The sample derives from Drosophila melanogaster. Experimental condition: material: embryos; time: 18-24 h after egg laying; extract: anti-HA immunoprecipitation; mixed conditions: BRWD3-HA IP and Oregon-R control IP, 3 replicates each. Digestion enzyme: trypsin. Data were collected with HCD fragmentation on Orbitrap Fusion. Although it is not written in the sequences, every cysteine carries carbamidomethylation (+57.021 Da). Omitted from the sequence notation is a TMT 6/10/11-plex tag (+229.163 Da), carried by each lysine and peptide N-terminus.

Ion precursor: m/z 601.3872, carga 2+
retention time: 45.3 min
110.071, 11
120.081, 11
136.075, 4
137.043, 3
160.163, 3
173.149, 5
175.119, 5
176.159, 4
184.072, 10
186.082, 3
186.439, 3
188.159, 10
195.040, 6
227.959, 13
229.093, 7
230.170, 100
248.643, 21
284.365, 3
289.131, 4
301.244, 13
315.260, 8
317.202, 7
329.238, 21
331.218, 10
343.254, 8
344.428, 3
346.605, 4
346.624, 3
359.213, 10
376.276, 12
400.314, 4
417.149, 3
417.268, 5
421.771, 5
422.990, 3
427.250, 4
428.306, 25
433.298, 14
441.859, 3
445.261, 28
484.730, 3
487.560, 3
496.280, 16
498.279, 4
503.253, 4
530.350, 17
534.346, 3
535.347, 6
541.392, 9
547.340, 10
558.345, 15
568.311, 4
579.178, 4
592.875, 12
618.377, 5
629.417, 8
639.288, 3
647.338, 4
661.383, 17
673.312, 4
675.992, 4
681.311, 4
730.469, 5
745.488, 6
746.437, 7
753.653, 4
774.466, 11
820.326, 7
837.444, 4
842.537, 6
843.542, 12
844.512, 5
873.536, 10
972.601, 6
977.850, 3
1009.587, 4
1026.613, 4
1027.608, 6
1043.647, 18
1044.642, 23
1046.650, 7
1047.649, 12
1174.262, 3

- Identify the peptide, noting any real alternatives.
  VVINNGK
Confidence in the match: very high, 99%
Competing matches: n/a

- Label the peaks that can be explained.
  cleaved tag: 230.170
a1: 301.244
b1: 329.238
y1: 376.276
a2: 400.314
b2: 428.306
y2: 433.298
b3: 541.392
y3: 547.340
p-NH3^2+: 592.875
y4: 661.383
y5: 774.466
y6: 873.536

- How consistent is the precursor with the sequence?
  m/z (calc) = 601.3871; error = +0.2 ppm.